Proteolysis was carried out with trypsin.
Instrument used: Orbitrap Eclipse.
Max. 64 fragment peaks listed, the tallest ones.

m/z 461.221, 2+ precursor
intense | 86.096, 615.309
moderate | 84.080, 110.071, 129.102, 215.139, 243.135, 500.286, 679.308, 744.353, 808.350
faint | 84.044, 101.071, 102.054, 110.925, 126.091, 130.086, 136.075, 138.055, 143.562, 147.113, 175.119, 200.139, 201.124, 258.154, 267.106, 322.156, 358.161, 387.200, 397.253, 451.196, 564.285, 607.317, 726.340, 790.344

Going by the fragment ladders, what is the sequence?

With a charge of 2+, the precursor at m/z 461.221 amounts to 920.427 Da as a neutral molecule.

Take water plus a proton (19.018) as the start and read the y series from the C-terminus:
y1 175.119: +156.101 = R
y2 322.156: +147.037 = M(+15.99)
y3 451.196: +129.040 = E
y4 564.285: +113.089 = L/I
y5 679.308: +115.023 = D
y6 808.350: +129.042 = E
The last y ion falls 113.08 short of MH+, which corresponds to L/I

b ladder, read from the N-terminal end, beginning with a proton (1.007):
b2 243.135: +242.128 = a gap, perhaps E + L/I, or K + N
b3 358.161: +115.026 = D

Peptide match IEDIEM(+15.99)R; calc. mass 920.427 Da. Telling L from I takes more than these masses.

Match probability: 0.99
What each peak is:
y1	175.119
y2	322.156
y3	451.196
y4	564.285
y5	679.308
y6	808.350
b2	243.135
b3	358.161
y2-64	258.154
y3-64	387.200
y4-64	500.286
y5-64	615.309
y6-64	744.353
y6-18	790.344
a2	215.139
immonium E-18	84.044
immonium L/I	86.096
immonium E	102.054